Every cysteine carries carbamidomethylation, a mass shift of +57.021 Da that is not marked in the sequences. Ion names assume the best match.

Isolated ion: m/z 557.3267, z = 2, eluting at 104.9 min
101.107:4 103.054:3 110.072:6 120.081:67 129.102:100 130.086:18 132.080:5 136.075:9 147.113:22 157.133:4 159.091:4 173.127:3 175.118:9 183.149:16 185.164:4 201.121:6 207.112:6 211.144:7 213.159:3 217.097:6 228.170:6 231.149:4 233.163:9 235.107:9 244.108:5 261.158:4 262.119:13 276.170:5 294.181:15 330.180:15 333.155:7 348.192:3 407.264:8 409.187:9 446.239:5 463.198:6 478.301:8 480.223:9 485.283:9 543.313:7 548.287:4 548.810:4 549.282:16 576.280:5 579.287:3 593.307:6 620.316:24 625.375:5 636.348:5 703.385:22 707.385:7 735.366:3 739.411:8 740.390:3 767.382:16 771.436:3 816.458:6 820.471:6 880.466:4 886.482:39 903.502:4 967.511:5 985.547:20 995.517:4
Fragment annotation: 101.107 [a1], 120.081 [Imm-F], 129.102 [y1-H2O], 130.086 [y1-NH3], 147.113 [y1], 211.144 [b2-NH3], 228.170 [b2], 276.170 [y2-H2O], 294.181 [y2], 333.155 [int NFA], 407.264 [y3], 409.187 [int FNF], 446.239 [int NFAL], 478.301 [y4], 480.223 [int FNFA], 548.810 [precursor-NH3^2], 625.375 [y5], 636.348 [b5], 707.385 [b6], 739.411 [y6], 820.471 [b7], 886.482 [y7], 985.547 [y8]
Potential peptides:
* KVFNFALFK - firm
Modified residues: none; Chemical formula: C57H84N12O11; Monoisotopic mass: 1112.6383 Da; Share of listed intensity explained: 56%; Bond coverage: 8 of 8; Source protein: Monocarboxylate transporter 10 (Slc16a10, Q3U9N9); Residues: 278-286; Taxon: Mus musculus; Measured neutral mass: 1112.639 Da; Residues the ladder does not order: none
Likely co-fragmented peptide: FSLFAGGM[Oxidation]LR/2 at m/z 557.79, with 175.118 [y1], 235.107 [b2], 348.192 [b3], 549.282 [y5], 620.316 [y6], 767.382 [y7], 880.466 [y8]

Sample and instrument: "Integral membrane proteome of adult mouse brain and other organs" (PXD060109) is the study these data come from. The origin of the sample is Mus musculus. Conditions of this sample: genotype: wild type; material: intestine; extract: integral membrane fraction (carbonate-extracted); time: adult. Protease: trypsin.